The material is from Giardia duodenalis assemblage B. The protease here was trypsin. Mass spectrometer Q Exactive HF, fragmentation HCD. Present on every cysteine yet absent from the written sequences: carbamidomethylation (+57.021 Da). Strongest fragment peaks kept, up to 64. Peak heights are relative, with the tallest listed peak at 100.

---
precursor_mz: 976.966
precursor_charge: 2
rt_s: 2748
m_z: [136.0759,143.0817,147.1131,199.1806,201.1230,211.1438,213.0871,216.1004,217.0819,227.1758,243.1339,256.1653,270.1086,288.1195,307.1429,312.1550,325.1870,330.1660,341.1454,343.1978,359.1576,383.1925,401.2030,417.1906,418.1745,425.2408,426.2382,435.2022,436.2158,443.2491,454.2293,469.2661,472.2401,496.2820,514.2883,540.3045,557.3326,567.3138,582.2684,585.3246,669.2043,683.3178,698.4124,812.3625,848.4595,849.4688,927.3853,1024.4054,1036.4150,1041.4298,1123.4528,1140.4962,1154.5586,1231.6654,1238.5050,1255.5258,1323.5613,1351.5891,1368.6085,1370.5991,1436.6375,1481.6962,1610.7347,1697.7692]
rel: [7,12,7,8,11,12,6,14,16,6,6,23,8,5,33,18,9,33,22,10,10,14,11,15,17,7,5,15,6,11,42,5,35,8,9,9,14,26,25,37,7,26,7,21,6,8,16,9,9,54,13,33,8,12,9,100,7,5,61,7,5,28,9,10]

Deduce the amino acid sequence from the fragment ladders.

Converting the precursor at m/z 976.966 (2+) to neutral mass gives 1951.917 Da.

y series read C-terminus first; origin at water plus a proton (19.018):
y1 147.1131: +128.0953 = K
y2 307.1429: +160.0298 = C(+57.02)
y3 435.2022: +128.0593 = Q
y4 582.2684: +147.0662 = F
y5 683.3178: +101.0494 = T
y6 812.3625: +129.0447 = E
y7 927.3853: +115.0228 = D
y8 1041.4298: +114.0445 = N
y9 1140.4962: +99.0664 = V
y10 1255.5258: +115.0296 = D
y11 1368.6085: +113.0827 = L/I
y12 1481.6962: +113.0877 = L/I
y13 1610.7347: +129.0385 = E
y14 1697.7692: +87.0345 = S
Intact peptide (MH+) less the final y ion: 255.16 = tentatively R + V, order unknown

b ions in order from the N-terminus, measured from a proton (1.007):
b2 143.0817: +142.0744 = possibly A + A
b3 256.1653: +113.0836 = L/I
b4 343.1978: +87.0325 = S
b5 472.2401: +129.0423 = E
b6 585.3246: +113.0845 = L/I
b7 698.4124: +113.0878 = L/I

What the steps support is [142.0744]LSELLDVNDETFQCK; they leave the rest open. L = Leu or Ile.

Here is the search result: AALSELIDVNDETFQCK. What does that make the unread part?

The gap of 142.0744 is AA, calculated 142.074.
The whole peptide comes to 1951.920 Da, against 1951.917 measured.

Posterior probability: 0.99
Assignments: 143.0817 (b2) | 147.1131 (y1) | 199.1806 (int LI-CO) | 201.1230 (int LS) | 217.0819 (int SE) | 227.1758 (int LI) | 243.1339 (int EL) | 256.1653 (b3) | 307.1429 (y2) | 312.1550 (int LSE-H2O) | 325.1870 (b4-H2O) | 330.1660 (int LSE) | 343.1978 (b4) | 401.2030 (int ALSE) | 417.1906 (y3-H2O) | 418.1745 (y3-NH3) | 435.2022 (y3) | 443.2491 (int LSEL) | 454.2293 (b5-H2O) | 472.2401 (b5) | 557.3326 (a6) | 567.3138 (b6-H2O) | 582.2684 (y4) | 585.3246 (b6) | 683.3178 (y5) | 698.4124 (b7) | 812.3625 (y6) | 927.3853 (y7) | 1024.4054 (y8-NH3) | 1041.4298 (y8) | 1140.4962 (y9) | 1238.5050 (y10-NH3) | 1255.5258 (y10) | 1351.5891 (y11-NH3) | 1368.6085 (y11) | 1481.6962 (y12) | 1610.7347 (y13) | 1697.7692 (y14)